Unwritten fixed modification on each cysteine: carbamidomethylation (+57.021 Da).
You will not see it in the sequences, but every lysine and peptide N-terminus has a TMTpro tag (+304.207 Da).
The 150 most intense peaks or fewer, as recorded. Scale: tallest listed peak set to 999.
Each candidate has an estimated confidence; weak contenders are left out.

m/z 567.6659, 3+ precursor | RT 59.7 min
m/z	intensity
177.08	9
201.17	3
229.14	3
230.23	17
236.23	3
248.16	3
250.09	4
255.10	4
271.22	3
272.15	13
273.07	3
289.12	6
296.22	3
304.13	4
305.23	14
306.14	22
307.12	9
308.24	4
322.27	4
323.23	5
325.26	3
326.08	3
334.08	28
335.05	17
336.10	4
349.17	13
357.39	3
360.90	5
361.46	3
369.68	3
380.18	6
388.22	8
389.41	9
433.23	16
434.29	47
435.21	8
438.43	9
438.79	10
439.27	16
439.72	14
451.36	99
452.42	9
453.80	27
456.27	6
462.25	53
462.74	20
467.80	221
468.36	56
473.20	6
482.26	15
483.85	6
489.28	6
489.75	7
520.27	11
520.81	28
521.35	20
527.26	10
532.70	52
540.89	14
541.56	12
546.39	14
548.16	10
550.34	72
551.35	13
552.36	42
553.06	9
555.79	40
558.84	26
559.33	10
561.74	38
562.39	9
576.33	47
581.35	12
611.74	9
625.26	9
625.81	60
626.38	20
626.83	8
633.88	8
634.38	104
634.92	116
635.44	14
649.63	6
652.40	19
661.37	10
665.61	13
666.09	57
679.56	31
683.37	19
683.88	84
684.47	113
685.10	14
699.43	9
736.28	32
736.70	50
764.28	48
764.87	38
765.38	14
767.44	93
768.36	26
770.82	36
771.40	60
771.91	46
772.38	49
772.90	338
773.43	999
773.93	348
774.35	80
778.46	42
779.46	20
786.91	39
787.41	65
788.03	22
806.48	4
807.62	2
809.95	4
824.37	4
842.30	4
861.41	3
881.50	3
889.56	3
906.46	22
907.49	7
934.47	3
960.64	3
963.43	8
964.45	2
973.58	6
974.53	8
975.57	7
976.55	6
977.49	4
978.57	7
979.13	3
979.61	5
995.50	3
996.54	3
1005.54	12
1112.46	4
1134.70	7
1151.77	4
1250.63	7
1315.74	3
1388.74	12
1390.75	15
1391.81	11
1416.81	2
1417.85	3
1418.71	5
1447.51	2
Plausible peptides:
* EFADRVEVK	0.99
Explained intensity: 18%
Organism: Streptomyces formicae
Observed mass: 1699.976 Da
Residues the ladder does not order: E1-D4
Interpreted peaks: 451.36 y1 +K, 550.34 y2 +V, 679.56 y3 +E, 778.46 y4 +V, 467.80 y5^2 +R, 767.44 b4, 462.25 b5^2 +R, 576.33 b7^2 +VE, 906.46 b5-NH3, 634.38 y8^2 or b3-H2O, 452.42 y1 isotope, 551.35 y2 isotope, 768.36 b4 isotope, 779.46 y4 isotope, 907.49 b5-NH3 isotope

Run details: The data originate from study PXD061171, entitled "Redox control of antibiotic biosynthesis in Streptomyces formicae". Species of origin: Streptomyces formicae. Experimental condition: material: whole-cell biomass; medium: SFM agar; time: 5 days growth. The proteins underwent trypsin digestion. Fragmentation was carried out by CID, with Orbitrap Eclipse as the instrument. MS2 resolution: low (0.5 m/z tolerance).